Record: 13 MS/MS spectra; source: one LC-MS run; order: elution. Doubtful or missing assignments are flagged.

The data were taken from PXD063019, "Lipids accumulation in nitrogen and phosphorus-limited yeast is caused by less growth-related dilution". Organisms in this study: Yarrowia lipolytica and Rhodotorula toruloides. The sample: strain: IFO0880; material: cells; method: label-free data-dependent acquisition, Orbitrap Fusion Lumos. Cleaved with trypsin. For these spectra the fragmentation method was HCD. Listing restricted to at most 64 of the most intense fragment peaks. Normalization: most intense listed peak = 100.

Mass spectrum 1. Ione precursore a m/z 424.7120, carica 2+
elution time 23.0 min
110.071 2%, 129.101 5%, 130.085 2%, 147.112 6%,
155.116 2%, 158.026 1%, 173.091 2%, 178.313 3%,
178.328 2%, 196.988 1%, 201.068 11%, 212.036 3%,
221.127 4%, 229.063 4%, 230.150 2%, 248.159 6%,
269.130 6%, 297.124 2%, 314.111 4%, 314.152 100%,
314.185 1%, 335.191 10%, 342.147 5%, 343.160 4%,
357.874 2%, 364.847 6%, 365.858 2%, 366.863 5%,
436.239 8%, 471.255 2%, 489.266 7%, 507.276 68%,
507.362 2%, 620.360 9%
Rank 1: C(nem)IATSTK
Certainty: firm
Assignments: y1-H2O (129.101), y1-NH3 (130.085), y1 (147.112), internal-AT (173.091), a1 (201.068), y2-H2O (230.150), y2 (248.159), a2 (314.152), y3 (335.191), b2 (342.147), y4 (436.239), y5-H2O (489.266), y5 (507.276), y6 (620.360)

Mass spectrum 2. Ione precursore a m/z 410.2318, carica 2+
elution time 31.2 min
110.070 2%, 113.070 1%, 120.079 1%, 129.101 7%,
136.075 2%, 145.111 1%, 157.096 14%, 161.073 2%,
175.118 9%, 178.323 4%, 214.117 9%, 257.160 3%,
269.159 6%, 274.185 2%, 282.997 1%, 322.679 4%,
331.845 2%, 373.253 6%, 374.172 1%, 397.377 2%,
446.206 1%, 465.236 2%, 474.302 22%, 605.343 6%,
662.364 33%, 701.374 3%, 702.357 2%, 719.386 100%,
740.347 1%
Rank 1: VGGMTVVR via the M+1 peak
Certainty: firm
Assignments: a2 (129.101), b2 (157.096), y1 (175.118), b3 (214.117), y2-NH3 (257.160), y2 (274.185), y6-H2O++ (322.679), y3 (373.253), b5 (446.206), y4 (474.302), y5 (605.343), y6 (662.364), y7-H2O (701.374), y7-NH3 (702.357), y7 (719.386)

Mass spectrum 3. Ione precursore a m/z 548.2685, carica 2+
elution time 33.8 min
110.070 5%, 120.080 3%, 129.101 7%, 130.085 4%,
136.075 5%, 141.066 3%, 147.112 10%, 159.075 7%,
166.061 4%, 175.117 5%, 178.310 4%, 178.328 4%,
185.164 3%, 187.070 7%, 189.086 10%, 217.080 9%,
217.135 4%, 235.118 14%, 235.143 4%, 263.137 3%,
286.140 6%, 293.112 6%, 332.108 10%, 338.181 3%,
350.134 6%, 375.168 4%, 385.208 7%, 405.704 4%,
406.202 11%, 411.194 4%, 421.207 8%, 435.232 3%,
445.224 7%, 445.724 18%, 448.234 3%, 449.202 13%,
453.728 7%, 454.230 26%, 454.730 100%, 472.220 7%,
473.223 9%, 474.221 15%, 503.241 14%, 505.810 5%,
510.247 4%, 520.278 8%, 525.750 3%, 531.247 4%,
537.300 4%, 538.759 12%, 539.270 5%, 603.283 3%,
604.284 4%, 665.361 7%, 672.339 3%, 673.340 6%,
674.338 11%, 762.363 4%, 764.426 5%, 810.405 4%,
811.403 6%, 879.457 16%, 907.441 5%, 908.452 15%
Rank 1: SEDVQAFATK
Certainty: firm
Assignments: F immonium (120.080), y1-H2O (129.101), y1-NH3 (130.085), y1 (147.112), a2 (189.086), b2 (217.080), b3 (332.108), y5-NH3 (520.278), y5 (537.300), y6 (665.361), y7 (764.426), y8 (879.457)

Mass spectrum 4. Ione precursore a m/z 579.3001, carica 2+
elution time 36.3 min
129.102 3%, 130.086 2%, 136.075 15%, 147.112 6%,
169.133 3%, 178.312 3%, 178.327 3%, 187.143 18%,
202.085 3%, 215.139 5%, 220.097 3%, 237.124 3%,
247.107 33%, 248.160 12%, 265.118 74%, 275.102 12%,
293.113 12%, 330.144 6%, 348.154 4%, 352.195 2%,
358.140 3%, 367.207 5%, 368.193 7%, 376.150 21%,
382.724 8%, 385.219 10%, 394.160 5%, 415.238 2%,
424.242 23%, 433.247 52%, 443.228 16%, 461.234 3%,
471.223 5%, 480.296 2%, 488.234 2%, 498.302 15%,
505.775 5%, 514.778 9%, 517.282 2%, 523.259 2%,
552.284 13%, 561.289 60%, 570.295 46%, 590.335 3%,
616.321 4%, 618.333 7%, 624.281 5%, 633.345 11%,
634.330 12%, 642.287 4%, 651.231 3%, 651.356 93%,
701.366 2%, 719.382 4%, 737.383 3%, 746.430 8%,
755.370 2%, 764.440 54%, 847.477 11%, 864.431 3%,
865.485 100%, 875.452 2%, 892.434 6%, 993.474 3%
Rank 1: EYTIH(ox)LHTK
Certainty: good
Assignments: y1-H2O (129.102), y1-NH3 (130.086), Y immonium (136.075), y1 (147.112), internal-TI-CO (187.143), internal-TI (215.139), y2 (248.160), a2 (265.118), b2-H2O (275.102), b2 (293.113), internal-LHT (352.195), y3-H2O (367.207), y3-NH3 (368.193), b3-H2O (376.150), y6++ (382.724), y3 (385.219), b3 (394.160), y7-H2O++ (424.242), y7++ (433.247), y4-H2O (480.296), y4 (498.302), y8-H2O++ (505.775), y8++ (514.778), precursor-H2O++ (570.295), y5-H2O (633.345), y5-NH3 (634.330), b5-H2O (642.287), y5 (651.356), y6-H2O (746.430), b6-H2O (755.370), y6 (764.440), y7-H2O (847.477), y7 (865.485), b7-H2O (892.434), b8-H2O (993.474)

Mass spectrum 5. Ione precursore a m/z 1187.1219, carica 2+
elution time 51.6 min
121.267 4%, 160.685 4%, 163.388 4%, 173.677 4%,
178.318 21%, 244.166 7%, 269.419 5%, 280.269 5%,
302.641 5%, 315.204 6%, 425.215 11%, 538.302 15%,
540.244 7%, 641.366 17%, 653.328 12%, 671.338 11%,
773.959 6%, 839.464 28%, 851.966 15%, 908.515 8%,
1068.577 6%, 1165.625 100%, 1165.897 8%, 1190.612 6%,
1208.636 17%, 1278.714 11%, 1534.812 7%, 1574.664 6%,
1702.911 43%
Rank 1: SVQGEGLPAQQIPTQPTPASAAPK
Certainty: good
Assignments: y2 (244.166), y3 (315.204), internal-PAQQ (425.215), internal-PAQQI (538.302), b6-H2O (540.244), y7 (641.366), b7-H2O (653.328), b7 (671.338), y9 (839.464), y17++ (851.966), y18++ (908.515), y11 (1068.577), y12 (1165.625), b12-H2O (1190.612), b12 (1208.636), y13 (1278.714), b15 (1534.812), y17 (1702.911)

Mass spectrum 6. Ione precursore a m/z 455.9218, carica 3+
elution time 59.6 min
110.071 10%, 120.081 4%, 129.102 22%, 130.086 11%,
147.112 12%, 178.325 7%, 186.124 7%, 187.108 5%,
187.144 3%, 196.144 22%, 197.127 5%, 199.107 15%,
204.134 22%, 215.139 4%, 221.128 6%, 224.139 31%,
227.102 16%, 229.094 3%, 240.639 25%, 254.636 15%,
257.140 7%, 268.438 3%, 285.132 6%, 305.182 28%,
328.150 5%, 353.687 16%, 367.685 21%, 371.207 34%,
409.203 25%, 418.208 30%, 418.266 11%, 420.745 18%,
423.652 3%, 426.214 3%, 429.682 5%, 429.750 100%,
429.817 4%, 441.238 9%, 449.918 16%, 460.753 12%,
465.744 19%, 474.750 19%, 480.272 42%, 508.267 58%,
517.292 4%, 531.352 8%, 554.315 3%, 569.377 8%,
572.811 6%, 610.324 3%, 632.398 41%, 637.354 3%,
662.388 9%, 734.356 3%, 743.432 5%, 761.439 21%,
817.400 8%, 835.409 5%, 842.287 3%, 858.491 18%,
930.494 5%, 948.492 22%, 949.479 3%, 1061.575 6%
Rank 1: none found

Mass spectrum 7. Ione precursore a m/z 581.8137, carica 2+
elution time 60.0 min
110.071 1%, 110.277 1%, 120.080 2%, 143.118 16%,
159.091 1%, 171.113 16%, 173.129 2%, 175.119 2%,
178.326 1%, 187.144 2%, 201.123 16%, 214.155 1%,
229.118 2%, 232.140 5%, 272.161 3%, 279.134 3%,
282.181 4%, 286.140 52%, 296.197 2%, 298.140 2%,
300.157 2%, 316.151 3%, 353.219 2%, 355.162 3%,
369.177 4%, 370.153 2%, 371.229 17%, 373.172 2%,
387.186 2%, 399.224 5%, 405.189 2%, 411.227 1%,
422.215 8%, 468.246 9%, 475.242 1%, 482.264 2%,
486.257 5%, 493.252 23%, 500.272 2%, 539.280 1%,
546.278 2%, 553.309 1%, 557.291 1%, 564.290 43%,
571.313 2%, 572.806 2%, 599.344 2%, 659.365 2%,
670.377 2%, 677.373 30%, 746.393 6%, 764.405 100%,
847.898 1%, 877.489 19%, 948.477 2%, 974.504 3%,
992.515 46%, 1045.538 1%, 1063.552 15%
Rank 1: VADISLAAW(kyn)GR
Certainty: good
Assignments: a2 (143.118), W immonium (159.091), b2 (171.113), internal-IS-CO (173.129), y1 (175.119), internal-IS (201.123), internal-DI (229.118), y2 (232.140), internal-SLA (272.161), b3 (286.140), internal-DIS-H2O (298.140), internal-ADI (300.157), internal-DIS (316.151), a4 (371.229), internal-ADIS (387.186), b4 (399.224), y3-NH3 (405.189), y3 (422.215), b5-H2O (468.246), y4-H2O (475.242), b5 (486.257), y4 (493.252), y5 (564.290), precursor-H2O++ (572.806), b6 (599.344), b7 (670.377), y6 (677.373), y7-H2O (746.393), y7 (764.405), y8 (877.489), y9-H2O (974.504), y9 (992.515), y10-H2O (1045.538), y10 (1063.552)

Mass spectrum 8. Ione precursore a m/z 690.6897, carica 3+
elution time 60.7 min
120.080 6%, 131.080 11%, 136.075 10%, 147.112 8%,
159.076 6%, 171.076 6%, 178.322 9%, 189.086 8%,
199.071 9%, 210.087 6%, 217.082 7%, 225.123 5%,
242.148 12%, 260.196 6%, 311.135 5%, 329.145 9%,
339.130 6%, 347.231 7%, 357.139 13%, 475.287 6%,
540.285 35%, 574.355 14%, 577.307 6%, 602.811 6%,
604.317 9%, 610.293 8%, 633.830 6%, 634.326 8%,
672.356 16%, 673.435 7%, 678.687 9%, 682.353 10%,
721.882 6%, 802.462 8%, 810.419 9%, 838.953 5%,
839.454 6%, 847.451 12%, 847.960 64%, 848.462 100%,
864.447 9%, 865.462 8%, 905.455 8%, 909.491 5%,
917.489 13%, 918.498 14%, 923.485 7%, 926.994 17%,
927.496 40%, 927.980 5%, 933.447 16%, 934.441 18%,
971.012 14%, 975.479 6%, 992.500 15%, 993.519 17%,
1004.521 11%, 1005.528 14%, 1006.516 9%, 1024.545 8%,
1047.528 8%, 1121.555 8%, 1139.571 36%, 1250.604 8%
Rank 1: ESGTPRPPELSDEVVQSLK via the M+2 peak
Certainty: firm
Assignments: y1 (147.112), a2 (189.086), b2-H2O (199.071), b2 (217.082), y2 (260.196), y3 (347.231), b4-H2O (357.139), y4 (475.287), y5 (574.355), internal-PRPPE (577.307), b6-H2O (610.293), y12++ (672.356), y7 (802.462), y15-NH3++ (838.953), y15-NH3++ M+1 (839.454), y15++ (847.451), y8 (917.489), y8 M+1 (918.498), b9-H2O (933.447), y9 (1004.521), y9 M+1 (1005.528)

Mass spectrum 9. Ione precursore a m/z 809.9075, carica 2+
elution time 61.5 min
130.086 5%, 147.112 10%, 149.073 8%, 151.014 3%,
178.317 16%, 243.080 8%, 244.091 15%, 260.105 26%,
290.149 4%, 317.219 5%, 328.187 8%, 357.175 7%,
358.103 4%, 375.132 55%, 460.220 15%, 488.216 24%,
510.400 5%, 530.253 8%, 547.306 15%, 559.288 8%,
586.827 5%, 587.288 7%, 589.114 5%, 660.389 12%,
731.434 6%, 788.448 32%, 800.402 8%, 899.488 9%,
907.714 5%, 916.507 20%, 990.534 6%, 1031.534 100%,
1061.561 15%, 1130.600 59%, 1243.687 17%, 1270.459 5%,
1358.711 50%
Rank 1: MQDLVDQGALTEAVK via the M+1 peak
Certainty: firm
Assignments: y1-NH3 (130.086), y1 (147.112), b2-NH3 (243.080), internal-QD (244.091), b2 (260.105), y3 (317.219), internal-DLV (328.187), internal-QDL (357.175), b3-NH3 (358.103), b3 (375.132), a4 (460.220), b4 (488.216), y5 (547.306), a5 (559.288), b5 (587.288), y6 (660.389), y7 (731.434), y8 (788.448), precursor-H2O++ (800.402), y9-NH3 (899.488), y9 (916.507), y10 (1031.534), y11 (1130.600), y12 (1243.687), y13 (1358.711)

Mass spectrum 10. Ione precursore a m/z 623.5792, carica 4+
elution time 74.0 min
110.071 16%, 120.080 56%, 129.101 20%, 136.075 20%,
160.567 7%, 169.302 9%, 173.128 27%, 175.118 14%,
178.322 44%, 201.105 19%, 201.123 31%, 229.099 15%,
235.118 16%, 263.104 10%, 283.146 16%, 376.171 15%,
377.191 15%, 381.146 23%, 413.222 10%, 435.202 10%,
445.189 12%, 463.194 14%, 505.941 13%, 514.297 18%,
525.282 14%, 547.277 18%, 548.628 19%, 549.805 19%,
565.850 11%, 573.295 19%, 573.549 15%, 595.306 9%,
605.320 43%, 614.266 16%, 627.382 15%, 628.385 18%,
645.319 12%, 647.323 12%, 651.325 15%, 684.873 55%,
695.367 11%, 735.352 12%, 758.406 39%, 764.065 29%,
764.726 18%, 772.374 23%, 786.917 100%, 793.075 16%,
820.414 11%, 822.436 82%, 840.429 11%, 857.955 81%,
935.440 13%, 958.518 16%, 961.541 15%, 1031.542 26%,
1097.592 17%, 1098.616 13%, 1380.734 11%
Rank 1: ISPMFSIAAGFGNVHGVYKPGNVK via the M+1 peak
Certainty: good
Assignments: H immonium (110.071), F immonium (120.080), y1-H2O (129.101), Y immonium (136.075), a2 (173.128), internal-PM-CO (201.105), b2 (201.123), internal-PM (229.099), internal-PMF (376.171), y14+++ (505.941), y5 (514.297), y16+++ (548.628), y10++ (549.805), internal-PMFSIA (647.323), y13++ (684.873), y14++ (758.406), y22+++ (764.065), y15++ (786.917), y23+++ (793.075), y16++ (822.436), y17++ (857.955), y9 (961.541), y20++ (1031.542)

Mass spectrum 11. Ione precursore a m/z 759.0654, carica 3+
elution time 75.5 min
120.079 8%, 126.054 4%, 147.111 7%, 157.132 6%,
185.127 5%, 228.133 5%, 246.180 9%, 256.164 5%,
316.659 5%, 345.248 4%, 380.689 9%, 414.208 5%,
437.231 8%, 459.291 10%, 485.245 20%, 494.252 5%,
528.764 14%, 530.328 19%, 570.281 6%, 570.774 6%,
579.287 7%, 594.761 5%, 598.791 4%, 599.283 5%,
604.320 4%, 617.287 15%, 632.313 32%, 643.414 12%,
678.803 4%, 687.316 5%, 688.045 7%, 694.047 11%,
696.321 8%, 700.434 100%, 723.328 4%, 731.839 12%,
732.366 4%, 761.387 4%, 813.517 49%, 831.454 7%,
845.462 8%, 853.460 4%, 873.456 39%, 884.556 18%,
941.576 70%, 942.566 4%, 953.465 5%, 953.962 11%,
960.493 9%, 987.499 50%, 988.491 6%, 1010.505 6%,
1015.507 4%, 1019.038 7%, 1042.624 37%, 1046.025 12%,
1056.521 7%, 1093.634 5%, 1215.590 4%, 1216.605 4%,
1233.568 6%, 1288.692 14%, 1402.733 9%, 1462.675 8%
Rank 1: ALALYERDPDAVEATEELLR via the M+1 peak
Certainty: fair
Assignments: a2 (157.132), b2 (185.127), b3 (256.164), y4 (530.328), y7 (831.454), y16++ (953.465), y16++ M+1 (953.962), y8 (960.493), b11 (1215.590)

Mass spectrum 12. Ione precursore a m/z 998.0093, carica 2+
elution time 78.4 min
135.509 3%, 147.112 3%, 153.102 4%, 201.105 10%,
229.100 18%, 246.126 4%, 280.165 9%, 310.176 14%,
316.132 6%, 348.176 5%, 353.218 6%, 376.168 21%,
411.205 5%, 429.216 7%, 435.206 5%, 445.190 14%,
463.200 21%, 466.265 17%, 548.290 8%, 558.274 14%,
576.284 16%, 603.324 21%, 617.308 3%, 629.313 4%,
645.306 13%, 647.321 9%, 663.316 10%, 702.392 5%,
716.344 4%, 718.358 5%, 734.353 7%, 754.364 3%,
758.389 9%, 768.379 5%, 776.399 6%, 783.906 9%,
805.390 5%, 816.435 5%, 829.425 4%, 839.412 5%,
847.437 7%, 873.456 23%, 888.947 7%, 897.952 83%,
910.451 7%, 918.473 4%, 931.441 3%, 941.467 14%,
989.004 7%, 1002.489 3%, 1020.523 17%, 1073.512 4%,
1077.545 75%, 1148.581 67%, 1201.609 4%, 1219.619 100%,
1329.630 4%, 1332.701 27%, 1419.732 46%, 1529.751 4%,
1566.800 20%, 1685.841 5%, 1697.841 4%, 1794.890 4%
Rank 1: ISPMFSIAAGFGNVHGVYK
Certainty: firm
Assignments: y1 (147.112), internal-PM-CO (201.105), internal-PM (229.100), b3-H2O (280.165), y2 (310.176), internal-SPM (316.132), internal-PMF (376.168), b4-H2O (411.205), b4 (429.216), internal-SPMF (463.200), y4 (466.265), a5 (548.290), b5-H2O (558.274), b5 (576.284), y5 (603.324), b6-H2O (645.306), internal-PMFSIA (647.321), b6 (663.316), y6 (702.392), b7-H2O (758.389), b7 (776.399), y15++ (783.906), y7 (816.435), b8-H2O (829.425), b8 (847.437), y8 (873.456), y17-H2O++ (888.947), y17++ (897.952), b9 (918.473), y18++ (941.467), precursor-H2O++ (989.004), y9 (1020.523), y10 (1077.545), y11 (1148.581), y12 (1219.619), y13 (1332.701), y14 (1419.732), b15 (1529.751), y15 (1566.800), b17 (1685.841), y16 (1697.841), y17 (1794.890)

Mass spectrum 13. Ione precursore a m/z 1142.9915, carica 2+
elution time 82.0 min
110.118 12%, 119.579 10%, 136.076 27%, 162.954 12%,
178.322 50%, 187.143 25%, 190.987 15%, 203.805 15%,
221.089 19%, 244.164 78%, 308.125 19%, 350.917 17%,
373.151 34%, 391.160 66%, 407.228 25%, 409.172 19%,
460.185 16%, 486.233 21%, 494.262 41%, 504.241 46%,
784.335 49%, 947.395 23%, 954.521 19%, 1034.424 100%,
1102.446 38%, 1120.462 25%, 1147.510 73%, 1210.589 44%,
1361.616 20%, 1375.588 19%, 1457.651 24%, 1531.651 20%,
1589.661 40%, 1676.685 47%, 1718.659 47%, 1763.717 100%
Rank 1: YGSTISSC(nem)DVLSYC(nem)M(ox)YPK via the M+2 peak
Certainty: fair
Assignments: Y immonium (136.076), b2 (221.089), y2 (244.164), b3 (308.125), b4-H2O (391.160), y3 (407.228), b4 (409.172), b5-H2O (504.241), b10-H2O (1120.462)